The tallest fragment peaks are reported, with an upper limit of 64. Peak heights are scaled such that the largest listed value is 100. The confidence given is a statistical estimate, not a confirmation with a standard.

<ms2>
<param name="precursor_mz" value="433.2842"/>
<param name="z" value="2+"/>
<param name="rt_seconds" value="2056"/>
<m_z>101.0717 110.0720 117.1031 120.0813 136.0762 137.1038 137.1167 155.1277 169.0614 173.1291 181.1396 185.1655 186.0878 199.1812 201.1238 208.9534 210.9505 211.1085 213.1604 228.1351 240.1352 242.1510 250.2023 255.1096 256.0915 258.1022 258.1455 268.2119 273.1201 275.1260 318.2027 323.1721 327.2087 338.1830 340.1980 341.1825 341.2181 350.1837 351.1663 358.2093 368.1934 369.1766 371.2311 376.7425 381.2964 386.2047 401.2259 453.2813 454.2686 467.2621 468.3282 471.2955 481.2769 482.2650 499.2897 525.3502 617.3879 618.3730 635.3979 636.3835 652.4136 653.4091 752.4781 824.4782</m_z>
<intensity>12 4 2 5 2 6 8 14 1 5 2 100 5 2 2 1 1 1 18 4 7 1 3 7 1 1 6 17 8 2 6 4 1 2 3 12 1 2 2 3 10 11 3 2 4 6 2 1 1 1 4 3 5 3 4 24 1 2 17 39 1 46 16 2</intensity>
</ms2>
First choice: LVQGSILK[+8.0142] - 99%
Modified residues: a heavy SILAC label on K8; Chemical formula: C33[13C]6H72N8[15N]2O11; Share of listed intensity explained: 78%; From protein: Proliferating cell nuclear antigen (PCNA, P12004); Protein positions: 6-13; Organism: Homo sapiens; Order not fixed by the main ion series: none
Annotation:
immonium Q	101.0717
y1-H2O	137.1167
y1	155.1277
internal SI-CO	173.1291
a2	185.1655
internal QG	186.0878
internal SI	201.1238
b2	213.1604
internal VQ	228.1351
internal GSI-H2O	240.1352
y2-H2O	250.2023
internal QGS-H2O	255.1096
internal GSI	258.1455
y2	268.2119
internal QGS	273.1201
y6-H2O++	318.2027
y6++	327.2087
b3	341.2181
internal GSIL	371.2311
y7++	376.7425
y3	381.2964
internal QGSI	386.2047
b5-H2O	467.2621
y4	468.3282
y5	525.3502
y6-H2O	635.3979
y6-NH3	636.3835
y6	653.4091
y7	752.4781

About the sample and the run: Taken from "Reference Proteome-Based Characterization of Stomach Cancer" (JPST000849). The sample originates from Homo sapiens. Recorded for this sample: strain: SNU-16; material: cells; health: stomach cancer; fraction: fraction 6. Proteins were subjected to digestion with trypsin. MS2 spectra: HCD, acquired on Q Exactive.